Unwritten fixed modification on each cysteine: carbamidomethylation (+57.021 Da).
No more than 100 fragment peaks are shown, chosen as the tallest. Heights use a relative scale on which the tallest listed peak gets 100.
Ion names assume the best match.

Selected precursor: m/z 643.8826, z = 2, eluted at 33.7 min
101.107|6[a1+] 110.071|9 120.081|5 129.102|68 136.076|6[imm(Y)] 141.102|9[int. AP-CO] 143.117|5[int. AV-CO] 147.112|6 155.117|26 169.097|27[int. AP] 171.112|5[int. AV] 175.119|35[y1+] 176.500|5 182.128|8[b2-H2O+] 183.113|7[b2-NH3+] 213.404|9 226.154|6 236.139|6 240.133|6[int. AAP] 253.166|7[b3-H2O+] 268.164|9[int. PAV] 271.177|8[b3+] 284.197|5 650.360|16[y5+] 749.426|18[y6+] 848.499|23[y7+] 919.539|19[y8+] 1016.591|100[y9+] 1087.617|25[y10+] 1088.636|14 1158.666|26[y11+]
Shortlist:
- KAAPAVVNVYVR - secure, 99%
Modified residues: none
Elemental formula: C59H99N17O15
Calculated mass: 1285.7507 Da
Bonds covered: 8 of 11

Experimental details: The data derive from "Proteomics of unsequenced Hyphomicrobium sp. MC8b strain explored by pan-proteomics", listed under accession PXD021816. Sample organism: Hyphomicrobium sp. MC8b. Cell pellets lysed in LDS buffer with bead beating; short SDS-PAGE, single gel band in-gel trypsin digestion; nanoLC C18 90-min gradient on Q Exactive HF, Top20 data-dependent HCD, label-free quantification. Experimental condition: strain: MC8b; material: cells; medium: mineral minimal medium; time: exponential phase; genome: PRJEB40967. Enzyme: trypsin. The measurements were made on Q Exactive HF.